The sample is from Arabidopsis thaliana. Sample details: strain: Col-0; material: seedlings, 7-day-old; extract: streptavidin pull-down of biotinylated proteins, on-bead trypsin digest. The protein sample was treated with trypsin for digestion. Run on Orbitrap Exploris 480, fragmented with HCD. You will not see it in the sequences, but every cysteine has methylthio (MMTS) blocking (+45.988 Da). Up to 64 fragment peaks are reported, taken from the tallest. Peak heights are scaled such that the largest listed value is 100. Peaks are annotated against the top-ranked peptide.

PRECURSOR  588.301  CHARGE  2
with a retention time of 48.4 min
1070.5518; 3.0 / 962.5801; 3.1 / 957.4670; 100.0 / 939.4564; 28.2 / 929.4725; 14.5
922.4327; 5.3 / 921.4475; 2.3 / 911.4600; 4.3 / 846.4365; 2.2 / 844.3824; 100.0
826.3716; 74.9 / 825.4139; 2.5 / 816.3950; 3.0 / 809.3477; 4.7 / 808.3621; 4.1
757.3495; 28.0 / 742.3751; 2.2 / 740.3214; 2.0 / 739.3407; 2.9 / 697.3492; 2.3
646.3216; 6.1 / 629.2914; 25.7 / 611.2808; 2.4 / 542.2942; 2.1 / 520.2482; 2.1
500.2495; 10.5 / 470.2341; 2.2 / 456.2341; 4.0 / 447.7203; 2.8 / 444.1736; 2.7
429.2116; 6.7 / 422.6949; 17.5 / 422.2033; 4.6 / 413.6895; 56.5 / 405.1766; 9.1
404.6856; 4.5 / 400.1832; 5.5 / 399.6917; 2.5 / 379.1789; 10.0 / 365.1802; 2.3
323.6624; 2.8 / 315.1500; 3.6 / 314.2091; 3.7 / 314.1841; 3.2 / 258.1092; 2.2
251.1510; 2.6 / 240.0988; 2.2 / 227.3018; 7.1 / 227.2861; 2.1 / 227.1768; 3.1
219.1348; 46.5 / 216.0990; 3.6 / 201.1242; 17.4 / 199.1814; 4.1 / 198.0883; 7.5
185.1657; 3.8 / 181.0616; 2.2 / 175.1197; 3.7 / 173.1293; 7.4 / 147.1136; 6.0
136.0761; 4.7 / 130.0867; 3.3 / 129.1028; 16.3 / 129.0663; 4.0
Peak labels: 219.1348 -> y2 +LS, 314.1841 -> b3 +KGQ, 429.2116 -> b4 +D, 500.2495 -> b5 +A, 629.2914 -> b6 +E, 315.1500 -> b6^2+, 757.3495 -> b7 +Q, 379.1789 -> b7^2+, 844.3824 -> b8 +S, 422.6949 -> b8^2+, 957.4670 -> b9 +L, 1070.5518 -> b10 +L, 201.1242 -> y2-18, 314.2091 -> y3-18, 611.2808 -> b6-18, 739.3407 -> b7-18, 740.3214 -> b7-17, 826.3716 -> b8-18, 413.6895 -> b8-18^2+, 939.4564 -> b9-18, 470.2341 -> b9-18^2+, 929.4725 -> a9, 198.0883 -> int(QS-18), 199.1814 -> int(LL-28), 216.0990 -> int(QS), 227.1768 -> int(LL), 240.0988 -> int(EQ-18), 258.1092 -> int(EQ), 444.1736 -> int(QDAE)
Candidates, best first: {"KGQDAEQSLLS": "99%"}
Formula: C48H82N14O20
Share of listed intensity explained: 80%
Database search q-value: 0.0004
Specificity: one end was not made by the enzyme
Stretches of unproven order: K1-Q3